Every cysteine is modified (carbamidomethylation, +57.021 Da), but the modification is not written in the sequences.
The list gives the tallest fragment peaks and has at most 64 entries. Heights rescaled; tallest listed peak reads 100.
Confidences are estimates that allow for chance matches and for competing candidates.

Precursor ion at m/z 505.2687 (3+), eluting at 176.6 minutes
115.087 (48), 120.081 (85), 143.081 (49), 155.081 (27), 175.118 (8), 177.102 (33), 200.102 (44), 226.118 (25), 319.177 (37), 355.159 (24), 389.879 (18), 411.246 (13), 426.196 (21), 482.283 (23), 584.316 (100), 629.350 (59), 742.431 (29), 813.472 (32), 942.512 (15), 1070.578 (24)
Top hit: AAGFPGAEAIFAHVR
Match confidence: 0.99
Mods: none; Molecular formula: C70H104N20O18; Error: +0.3 ppm; Intensity explained: 88%; Cleavages seen: 11 of 14; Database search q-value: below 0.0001; Taxon: Pseudomonas putida; Order not fixed by the main ion series: G6-A7, H13-V14
Marked peaks:
a2	115.087
imm. F	120.081
b2	143.081
int(PG)	155.081
y1	175.118
b3	200.102
int(PGA)	226.118
int(PGAE)	355.159
y3	411.246
int(PGAEA)	426.196
y4	482.283
y11²⁺	584.316
y5	629.350
y6	742.431
y7	813.472
y8	942.512
y10	1070.578

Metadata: Material from Pseudomonas putida KT2440 was analysed. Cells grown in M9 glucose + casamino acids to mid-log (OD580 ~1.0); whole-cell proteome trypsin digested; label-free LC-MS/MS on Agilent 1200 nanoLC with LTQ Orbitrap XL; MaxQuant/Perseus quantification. Protease: trypsin. Spectra from LTQ Orbitrap XL.